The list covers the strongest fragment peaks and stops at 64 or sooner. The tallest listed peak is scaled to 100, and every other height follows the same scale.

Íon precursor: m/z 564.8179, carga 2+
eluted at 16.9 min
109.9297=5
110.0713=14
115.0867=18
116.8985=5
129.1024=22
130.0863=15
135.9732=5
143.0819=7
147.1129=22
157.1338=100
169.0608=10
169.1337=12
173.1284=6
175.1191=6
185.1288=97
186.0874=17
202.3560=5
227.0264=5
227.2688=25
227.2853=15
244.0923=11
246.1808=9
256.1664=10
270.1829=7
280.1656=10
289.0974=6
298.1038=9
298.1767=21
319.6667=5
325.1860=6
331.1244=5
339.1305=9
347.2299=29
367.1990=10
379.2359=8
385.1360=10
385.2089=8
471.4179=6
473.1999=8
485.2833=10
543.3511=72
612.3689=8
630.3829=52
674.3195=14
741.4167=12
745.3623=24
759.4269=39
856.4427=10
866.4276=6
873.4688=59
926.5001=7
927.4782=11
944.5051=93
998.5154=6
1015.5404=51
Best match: IAANESPVTVK (0.99)
Modified residues: none
Chemical formula: C49H85N13O17
Calculated monoisotopic mass: 1127.6186 Da
Share of listed intensity explained: 77%
Bond coverage: 9 of 10
Residues the ladder does not order: P7-V8
Labelled peaks: [(115.0867, "int(AA-CO)"), (129.1024, "y1-H2O"), (130.0863, "y1-NH3"), (143.0819, "int(AA)"), (147.1129, "y1"), (157.1338, "a2"), (185.1288, "b2"), (186.0874, "int(AN)"), (244.0923, "int(NE)"), (246.1808, "y2"), (256.1664, "b3"), (280.1656, "int(PVT-H2O)"), (298.1767, "int(PVT)"), (331.1244, "int(NES)"), (347.2299, "y3"), (385.2089, "int(SPVT)"), (543.3511, "y5"), (612.3689, "y6-H2O"), (630.3829, "y6"), (741.4167, "y7-H2O"), (759.4269, "y7"), (856.4427, "y8-NH3"), (866.4276, "b9-NH3"), (873.4688, "y8"), (926.5001, "y9-H2O"), (927.4782, "y9-NH3"), (944.5051, "y9"), (998.5154, "y10-NH3"), (1015.5404, "y10")]

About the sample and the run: The protease here was trypsin. MS/MS fragmentation: HCD.